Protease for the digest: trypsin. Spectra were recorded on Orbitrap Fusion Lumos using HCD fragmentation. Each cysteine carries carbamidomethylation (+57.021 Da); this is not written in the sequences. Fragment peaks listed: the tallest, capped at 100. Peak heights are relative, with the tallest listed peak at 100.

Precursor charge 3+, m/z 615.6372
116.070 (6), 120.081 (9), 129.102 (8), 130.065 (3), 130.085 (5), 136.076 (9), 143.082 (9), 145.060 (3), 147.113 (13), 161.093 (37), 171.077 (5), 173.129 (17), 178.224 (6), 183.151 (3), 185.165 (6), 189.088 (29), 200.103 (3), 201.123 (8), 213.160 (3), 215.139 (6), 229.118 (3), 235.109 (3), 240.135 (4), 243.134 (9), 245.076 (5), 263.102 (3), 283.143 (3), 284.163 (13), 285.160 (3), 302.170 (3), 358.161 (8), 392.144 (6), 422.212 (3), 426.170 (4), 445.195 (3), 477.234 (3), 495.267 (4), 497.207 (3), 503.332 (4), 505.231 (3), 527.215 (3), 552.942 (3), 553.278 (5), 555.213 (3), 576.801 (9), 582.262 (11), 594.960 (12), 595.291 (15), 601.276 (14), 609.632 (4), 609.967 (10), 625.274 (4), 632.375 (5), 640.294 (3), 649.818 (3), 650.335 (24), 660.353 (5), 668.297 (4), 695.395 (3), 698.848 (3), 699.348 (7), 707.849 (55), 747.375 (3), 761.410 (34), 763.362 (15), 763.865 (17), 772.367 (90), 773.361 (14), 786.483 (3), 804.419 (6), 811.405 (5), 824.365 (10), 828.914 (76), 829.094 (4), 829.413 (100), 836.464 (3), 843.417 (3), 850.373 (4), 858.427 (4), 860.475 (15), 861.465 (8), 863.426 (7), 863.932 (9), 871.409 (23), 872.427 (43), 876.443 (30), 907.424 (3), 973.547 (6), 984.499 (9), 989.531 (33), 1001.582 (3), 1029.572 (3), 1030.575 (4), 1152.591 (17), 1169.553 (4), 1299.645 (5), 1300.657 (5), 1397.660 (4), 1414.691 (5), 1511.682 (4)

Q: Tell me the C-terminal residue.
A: Residue: lysine (K).

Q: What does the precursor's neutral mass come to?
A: The calculation (m/z − 1.00728) × 3 returns 1843.890 Da.

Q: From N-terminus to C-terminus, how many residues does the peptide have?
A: 15 residues.

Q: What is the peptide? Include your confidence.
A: TSLEDFYLDEERTVK
Conf.: secure, 99%

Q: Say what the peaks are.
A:
ion	m/z
y1	147.113
y4	503.332
y5	632.375
y6	761.410
y7	876.443
y8	989.531
y8^2	495.267
y9	1152.591
y9^2	576.801
y10^2	650.335
y11	1414.691
y11^2	707.849
y12^2	772.367
y13^2	828.914
y13^3	552.942
y14^2	872.427
b2	189.088
b3	302.170
y1-18	129.102
y1-17	130.085
y7-18	858.427
y11-17	1397.660
y11-18^2	698.848
y12-18^2	763.362
y12-17^2	763.865
y14-18^2	863.426
b2-18	171.077
b3-18	284.163
a2	161.093
prec-18^3	609.632
prec-17^3	609.967
int(SL-28)	173.129
int(SL)	201.123
int(LE-28)	215.139
int(LD)	229.118
int(DF-28)	235.109
int(LE)	243.134
int(ED)	245.076
int(DF)	263.102
int(LED)	358.161
int(EDF)	392.144
int(DFY)	426.170
int(SLED)	445.195
int(LEDF)	505.231
int(EDFY)	555.213
imm(F)	120.081
imm(Y)	136.076
y13^3+i	553.278
y13^2+i	829.413
y14-18^2+i	863.932